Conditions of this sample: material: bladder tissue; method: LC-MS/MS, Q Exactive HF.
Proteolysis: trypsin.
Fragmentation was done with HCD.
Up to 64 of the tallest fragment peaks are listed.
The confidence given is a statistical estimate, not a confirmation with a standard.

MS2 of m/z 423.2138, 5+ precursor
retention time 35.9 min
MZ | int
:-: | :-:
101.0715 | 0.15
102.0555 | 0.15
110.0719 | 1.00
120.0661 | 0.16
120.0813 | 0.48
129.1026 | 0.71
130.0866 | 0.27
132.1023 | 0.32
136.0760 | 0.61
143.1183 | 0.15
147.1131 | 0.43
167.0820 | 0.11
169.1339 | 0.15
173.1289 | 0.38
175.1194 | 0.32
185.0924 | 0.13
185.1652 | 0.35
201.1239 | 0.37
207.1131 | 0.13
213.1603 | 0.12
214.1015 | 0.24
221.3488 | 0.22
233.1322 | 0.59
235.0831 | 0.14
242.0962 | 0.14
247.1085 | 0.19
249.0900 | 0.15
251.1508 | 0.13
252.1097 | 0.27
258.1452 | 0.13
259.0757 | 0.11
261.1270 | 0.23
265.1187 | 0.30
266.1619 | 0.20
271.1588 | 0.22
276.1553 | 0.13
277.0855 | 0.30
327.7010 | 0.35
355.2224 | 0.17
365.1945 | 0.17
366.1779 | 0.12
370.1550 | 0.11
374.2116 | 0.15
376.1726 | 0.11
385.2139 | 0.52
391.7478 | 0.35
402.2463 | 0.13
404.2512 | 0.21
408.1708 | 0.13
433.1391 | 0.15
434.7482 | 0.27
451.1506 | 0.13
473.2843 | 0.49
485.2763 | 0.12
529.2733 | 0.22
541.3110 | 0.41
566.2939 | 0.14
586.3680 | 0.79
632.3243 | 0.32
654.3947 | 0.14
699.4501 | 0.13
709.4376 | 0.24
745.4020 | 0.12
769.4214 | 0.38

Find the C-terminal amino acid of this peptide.
K = lysine.

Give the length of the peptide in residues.
Number of residues: 18.

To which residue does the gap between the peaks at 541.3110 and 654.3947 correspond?
The peaks are 113.0837 apart, matching leucine or isoleucine (L/I) with residue mass 113.0841.

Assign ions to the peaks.
147.11 is y1, 276.16 is y2, 404.25 is y3, 541.31 is y4, 271.16 is y4^2+, 654.39 is y5, 327.70 is y5^2+, 769.42 is y6, 385.21 is y6^2+, 434.75 is y7^2+, 485.28 is y8^2+, 277.09 is b2, 451.15 is b4, 408.17 is b7^2+, 129.10 is y1-H2O, 130.09 is y1-NH3, 258.15 is y2-H2O, 259.08 is b2-H2O, 433.14 is b4-H2O, 249.09 is a2, 365.19 is internal-INH, 366.18 is internal-DIH, 101.07 is immonium Q, 102.06 is immonium E, 110.07 is immonium H

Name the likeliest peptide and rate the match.
M(ox)ESSINHISQTVDIHKEK
Probability correct: 99%
Also possible: none

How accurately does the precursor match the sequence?
The error is +0.4 ppm relative to the theoretical m/z of 423.2136.